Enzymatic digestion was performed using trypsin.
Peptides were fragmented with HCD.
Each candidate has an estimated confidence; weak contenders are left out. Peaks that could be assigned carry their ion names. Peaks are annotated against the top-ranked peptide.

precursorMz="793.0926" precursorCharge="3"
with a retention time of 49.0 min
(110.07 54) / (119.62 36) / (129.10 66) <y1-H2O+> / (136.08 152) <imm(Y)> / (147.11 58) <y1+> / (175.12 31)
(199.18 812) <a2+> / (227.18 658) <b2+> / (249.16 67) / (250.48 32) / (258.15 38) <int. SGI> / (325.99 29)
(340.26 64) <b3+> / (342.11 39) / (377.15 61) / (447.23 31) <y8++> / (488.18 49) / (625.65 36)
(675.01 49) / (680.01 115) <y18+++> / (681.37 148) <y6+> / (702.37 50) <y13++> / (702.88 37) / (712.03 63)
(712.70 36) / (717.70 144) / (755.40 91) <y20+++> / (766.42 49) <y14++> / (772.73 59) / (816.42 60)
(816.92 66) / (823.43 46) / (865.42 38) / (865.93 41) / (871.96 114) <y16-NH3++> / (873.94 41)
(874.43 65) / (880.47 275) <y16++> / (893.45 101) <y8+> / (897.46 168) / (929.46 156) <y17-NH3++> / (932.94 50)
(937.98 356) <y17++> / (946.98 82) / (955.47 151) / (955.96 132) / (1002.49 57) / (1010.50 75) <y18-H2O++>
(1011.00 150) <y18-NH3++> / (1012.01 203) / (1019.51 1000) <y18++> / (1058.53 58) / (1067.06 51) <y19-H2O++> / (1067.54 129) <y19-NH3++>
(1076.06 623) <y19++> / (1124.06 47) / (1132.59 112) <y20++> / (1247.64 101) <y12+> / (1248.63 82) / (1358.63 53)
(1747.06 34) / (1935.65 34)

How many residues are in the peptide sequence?
Length: 21 residues.

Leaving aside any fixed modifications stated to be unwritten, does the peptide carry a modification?
No, there is none to report.

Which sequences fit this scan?
- LLIYDNNKRPSGIPDRFSGSK, 99%